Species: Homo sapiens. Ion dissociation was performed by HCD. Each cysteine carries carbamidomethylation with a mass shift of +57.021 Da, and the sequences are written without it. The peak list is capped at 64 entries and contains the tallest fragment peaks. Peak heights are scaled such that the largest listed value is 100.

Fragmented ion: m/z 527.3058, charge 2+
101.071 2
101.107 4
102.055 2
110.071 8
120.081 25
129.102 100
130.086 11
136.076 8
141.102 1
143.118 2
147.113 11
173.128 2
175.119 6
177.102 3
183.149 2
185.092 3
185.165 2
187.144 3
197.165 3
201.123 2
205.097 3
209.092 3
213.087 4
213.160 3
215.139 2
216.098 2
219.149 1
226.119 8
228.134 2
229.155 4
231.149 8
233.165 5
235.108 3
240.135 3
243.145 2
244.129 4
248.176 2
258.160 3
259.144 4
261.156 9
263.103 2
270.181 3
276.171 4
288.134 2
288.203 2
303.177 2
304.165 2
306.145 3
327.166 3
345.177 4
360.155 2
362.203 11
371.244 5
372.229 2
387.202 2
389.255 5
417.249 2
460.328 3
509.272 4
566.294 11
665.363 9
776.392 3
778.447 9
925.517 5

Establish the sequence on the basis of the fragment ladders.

At charge 2+, a precursor m/z of 527.3058 gives a neutral mass of 1052.597 Da.

y-ion series, C-terminus onward, starting at 19.018 (water plus a proton):
y1 147.113: +128.095 = K
y2 261.156: +114.043 = N
y3 362.203: +101.047 = T
y4 509.272: +147.069 = F
y5 566.294: +57.022 = G
y6 665.363: +99.069 = V
y7 778.447: +113.084 = L/I
y8 925.517: +147.070 = F
Last y ion to whole peptide (MH+): 128.09 = K

From a start of one proton (1.007), the b ions read from the N-terminal end:
b2 276.171: +275.164 = possibly F + K
b3 389.255: +113.084 = L/I

Matched to KFLVGFTNK, 1052.602 Da calc. The mass differences alone cannot distinguish L from I.

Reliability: secure
Marked peaks: y1-H2O 129.102, imm(F) 120.081, y3 362.203, y1 147.113, y5 566.294, y1-NH3 130.086, y7 778.447, y2 261.156, y6 665.363, y8 925.517, b3-H2O 371.244, b3 389.255, y2-NH3 244.129, a1 101.107, y4 509.272, b2-NH3 259.144, y3-NH3 345.177, b2 276.171, b2-H2O 258.160, internal-LVG 270.181, internal-GFT 306.145, internal-VGF 304.165, b3-NH3 372.229, internal-GFT-H2O 288.134, y2-H2O 243.145, internal-FLVG 417.249, a2 248.176